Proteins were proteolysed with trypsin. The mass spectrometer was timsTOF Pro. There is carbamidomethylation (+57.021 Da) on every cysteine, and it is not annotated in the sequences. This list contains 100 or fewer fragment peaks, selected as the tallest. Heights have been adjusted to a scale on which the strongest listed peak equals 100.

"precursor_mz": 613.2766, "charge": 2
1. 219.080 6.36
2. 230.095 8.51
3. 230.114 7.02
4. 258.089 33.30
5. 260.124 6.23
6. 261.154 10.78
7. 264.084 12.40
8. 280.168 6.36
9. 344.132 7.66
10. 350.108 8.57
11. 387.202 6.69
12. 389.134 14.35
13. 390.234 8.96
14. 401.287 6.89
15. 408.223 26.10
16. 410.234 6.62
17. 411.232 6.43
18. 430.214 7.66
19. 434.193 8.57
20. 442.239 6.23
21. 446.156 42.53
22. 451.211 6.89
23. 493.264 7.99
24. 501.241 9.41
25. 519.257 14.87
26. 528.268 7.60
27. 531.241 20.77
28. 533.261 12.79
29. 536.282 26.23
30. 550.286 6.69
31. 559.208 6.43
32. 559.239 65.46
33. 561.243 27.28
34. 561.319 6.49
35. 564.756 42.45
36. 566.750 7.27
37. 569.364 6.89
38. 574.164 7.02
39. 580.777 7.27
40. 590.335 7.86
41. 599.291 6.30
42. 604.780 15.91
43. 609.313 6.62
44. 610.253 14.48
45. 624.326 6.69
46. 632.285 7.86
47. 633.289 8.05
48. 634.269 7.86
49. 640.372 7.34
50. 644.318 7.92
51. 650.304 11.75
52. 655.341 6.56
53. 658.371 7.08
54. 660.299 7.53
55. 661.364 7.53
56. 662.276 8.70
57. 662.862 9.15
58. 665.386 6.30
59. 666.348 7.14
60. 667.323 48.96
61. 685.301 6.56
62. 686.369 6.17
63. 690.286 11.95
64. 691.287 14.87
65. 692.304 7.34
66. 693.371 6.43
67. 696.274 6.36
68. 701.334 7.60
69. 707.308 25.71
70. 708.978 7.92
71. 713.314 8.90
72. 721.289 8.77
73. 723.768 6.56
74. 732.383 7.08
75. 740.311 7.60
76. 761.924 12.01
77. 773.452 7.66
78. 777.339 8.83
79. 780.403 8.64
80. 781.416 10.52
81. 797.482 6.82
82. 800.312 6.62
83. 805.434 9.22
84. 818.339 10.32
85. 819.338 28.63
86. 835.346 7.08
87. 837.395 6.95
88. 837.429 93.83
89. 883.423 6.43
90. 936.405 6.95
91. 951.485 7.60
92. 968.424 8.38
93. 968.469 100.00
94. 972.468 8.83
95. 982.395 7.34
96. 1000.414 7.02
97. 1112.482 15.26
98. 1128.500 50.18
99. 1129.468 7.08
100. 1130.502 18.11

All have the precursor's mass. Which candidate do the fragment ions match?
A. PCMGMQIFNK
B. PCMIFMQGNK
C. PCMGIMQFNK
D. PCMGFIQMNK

C
The matched b and y ions number 11 for A, 7 for B, 15 for C and 9 for D.

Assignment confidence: 0.99
Interpreted peaks:
y8 968.469
y7 837.429
b5 559.239
y9 1128.500
y5 667.323
b4 446.156
y9²⁺ 564.756
b2 258.089
y4 536.282
y3 408.223
a5 531.241
y4-NH3 519.257
b3 389.134
b6 690.286
y5-NH3 650.304
y2 261.154
b7 818.339
y6 780.403
a2 230.095
int GIMQ 430.214
b7-H2O 800.312